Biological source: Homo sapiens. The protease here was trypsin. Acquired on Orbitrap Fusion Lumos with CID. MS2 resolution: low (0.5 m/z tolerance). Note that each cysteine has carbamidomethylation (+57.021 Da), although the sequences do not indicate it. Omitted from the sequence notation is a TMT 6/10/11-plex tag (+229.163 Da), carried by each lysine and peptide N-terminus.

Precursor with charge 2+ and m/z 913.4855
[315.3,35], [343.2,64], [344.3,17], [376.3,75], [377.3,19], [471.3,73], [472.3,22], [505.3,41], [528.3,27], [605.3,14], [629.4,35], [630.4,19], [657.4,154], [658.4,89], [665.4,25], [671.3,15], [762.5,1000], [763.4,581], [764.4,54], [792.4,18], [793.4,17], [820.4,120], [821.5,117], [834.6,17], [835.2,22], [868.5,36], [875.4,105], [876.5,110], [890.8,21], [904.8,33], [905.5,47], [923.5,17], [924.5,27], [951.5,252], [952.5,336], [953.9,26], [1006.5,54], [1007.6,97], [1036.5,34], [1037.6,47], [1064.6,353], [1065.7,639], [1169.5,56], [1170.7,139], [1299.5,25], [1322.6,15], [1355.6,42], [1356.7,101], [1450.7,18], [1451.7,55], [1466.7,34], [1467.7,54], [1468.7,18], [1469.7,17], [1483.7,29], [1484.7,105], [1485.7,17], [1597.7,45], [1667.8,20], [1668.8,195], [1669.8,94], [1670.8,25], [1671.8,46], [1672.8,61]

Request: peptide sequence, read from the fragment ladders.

The precursor ion (m/z 913.4855, charge 2+) has a neutral mass of 1824.956 Da.

y-ion ladder, read starting at the C-terminus, from H2O plus a proton (19.018):
y1 376.3: +357.3 = K(+229.16)
y2 505.3: +129.0 = E
y3 665.4: +160.1 = C(+57.02)
y4 762.5: +97.1 = P
y5 875.4: +112.9 = L/I
y6 1006.5: +131.1 = M
y7 1169.5: +163.0 = Y
y ion 1355.6: +186.1 = possibly W, or A + D, or E + G, or S + V (order not shown)
y ion 1483.7: +128.1 = Q
MH+ - last y ion: 342.3 = L/I with the terminal +229.16

The b ions, taken from the N-terminus, build up from a proton (1.007):
b1 343.2: +342.2 = L/I with the terminal +229.16
b2 471.3: +128.1 = Q
b3 528.3: +57.0 = G
b4 657.4: +129.1 = E
b5 820.4: +163.0 = Y
b6 951.5: +131.1 = M
b7 1064.6: +113.1 = L/I
b ion 1450.7: +386.1 = residues left unassigned
Spacing between the final b ion and MH+ minus water: 357.3 = K(+229.16)

The peptide comes out as IQGEYMIPCEK, calculated mass 1824.952 Da. Note that the steps do not separate L from I.

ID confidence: 99%
Assigned peaks: 315.3 -> a(1), 343.2 -> b(1), 376.3 -> y(1), 377.3 -> y(1) isotope, 471.3 -> b(2), 472.3 -> b(2) isotope, 505.3 -> y(2), 528.3 -> b(3), 629.4 -> a(4), 657.4 -> b(4), 665.4 -> y(3), 762.5 -> y(4), 763.4 -> y(4) isotope, 820.4 -> b(5), 875.4 -> y(5), 951.5 -> b(6), 1006.5 -> y(6), 1036.5 -> a(7), 1064.6 -> b(7), 1169.5 -> y(7), 1355.6 -> y(9), 1450.7 -> b(10), 1466.7 -> y(10)-NH3, 1483.7 -> y(10)